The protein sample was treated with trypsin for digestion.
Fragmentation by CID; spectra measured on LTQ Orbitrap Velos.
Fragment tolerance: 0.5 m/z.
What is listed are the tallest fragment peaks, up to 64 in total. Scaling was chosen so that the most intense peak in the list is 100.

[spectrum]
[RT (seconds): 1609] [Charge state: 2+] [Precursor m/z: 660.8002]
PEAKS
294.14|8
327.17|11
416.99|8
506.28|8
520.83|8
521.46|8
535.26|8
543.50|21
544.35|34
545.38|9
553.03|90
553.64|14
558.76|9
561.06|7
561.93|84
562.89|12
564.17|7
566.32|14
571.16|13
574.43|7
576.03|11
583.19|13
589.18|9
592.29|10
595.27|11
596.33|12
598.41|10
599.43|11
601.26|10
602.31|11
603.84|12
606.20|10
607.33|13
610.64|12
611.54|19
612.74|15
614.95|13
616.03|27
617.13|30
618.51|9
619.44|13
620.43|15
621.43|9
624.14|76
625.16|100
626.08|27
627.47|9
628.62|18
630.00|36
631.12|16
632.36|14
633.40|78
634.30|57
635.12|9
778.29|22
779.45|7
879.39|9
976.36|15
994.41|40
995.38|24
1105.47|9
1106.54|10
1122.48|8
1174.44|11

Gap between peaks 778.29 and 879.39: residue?
A residue mass of 101.05, that of threonine (T), matches the observed gap of 101.10.

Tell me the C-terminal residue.
Lysine [K].

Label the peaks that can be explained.
y(2) 294.14, y(4) 535.26, y(5) 778.29, y(6) 879.39, y(7) 994.41, y(8) 1122.48, y(8)^2 561.93, y(9)^2 611.54, b(3) 327.17, b(9) 1174.44, y(7)-18 976.36, y(8)-17 1105.47, y(5) 13C 779.45, y(7) 13C 995.38

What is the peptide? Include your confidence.
1) VVQDTY[Phospho]QIM[Oxidation]K | 0.99

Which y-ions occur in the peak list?
y2, y4, y5, y6, y7, y8 and y9.

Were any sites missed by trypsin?
Zero.

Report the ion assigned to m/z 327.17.
m/z 327.17 is b(3): the first 3 residues (VVQ), charge 1+.

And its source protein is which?
Hepatocyte growth factor-regulated tyrosine kinase substrate (HGS, O14964), residues 127 to 136.